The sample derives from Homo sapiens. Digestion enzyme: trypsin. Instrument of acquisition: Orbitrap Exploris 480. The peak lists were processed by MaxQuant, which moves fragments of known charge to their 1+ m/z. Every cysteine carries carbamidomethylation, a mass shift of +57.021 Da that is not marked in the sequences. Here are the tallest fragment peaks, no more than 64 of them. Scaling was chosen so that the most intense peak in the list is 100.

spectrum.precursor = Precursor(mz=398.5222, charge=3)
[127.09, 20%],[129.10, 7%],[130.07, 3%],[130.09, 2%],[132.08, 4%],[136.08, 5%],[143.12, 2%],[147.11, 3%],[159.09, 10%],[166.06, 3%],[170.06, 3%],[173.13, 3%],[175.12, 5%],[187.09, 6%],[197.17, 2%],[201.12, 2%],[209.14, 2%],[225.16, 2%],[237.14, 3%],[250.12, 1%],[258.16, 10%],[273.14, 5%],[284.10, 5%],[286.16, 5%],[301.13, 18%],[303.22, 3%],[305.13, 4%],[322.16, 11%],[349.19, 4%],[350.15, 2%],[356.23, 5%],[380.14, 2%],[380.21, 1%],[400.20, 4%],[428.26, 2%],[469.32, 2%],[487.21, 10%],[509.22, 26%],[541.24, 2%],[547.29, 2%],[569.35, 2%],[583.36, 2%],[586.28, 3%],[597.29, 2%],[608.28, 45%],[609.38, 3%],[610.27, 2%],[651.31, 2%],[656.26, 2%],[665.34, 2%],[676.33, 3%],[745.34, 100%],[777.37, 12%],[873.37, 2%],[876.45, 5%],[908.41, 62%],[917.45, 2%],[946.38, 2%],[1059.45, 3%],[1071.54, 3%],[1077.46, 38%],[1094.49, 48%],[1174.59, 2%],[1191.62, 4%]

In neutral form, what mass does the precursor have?
1192.545 Da [(m/z − 1.00728) × 3].

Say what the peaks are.
y1 +R (175.12); y3 +SS (349.19); y4 +C (509.22); y5 +V (608.28); y6 +H (745.34); y7 +Y (908.41); y8 +W (1094.49); b2 +VW (286.16); b4 +YH (586.28); y8-NH3 (1077.46); a2 (258.16); int HV-CO (209.14); int HV (237.14); int YH-CO (273.14); int YH (301.13); int YHV (400.20); int WYH (487.21); Y immonium (136.08); W immonium (159.09)

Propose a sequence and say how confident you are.
1. VWYHVCSSR (prob. 99%)

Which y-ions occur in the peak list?
y1, y3, y4, y5, y6, y7 and y8.

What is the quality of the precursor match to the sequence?
The calculated m/z is 398.5222, so the error is 0.0 ppm.

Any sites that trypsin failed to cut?
No site was missed.

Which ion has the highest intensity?
m/z 745.34 is due to y6, that is, the last 6 residues (HVCSSR), charge 1+.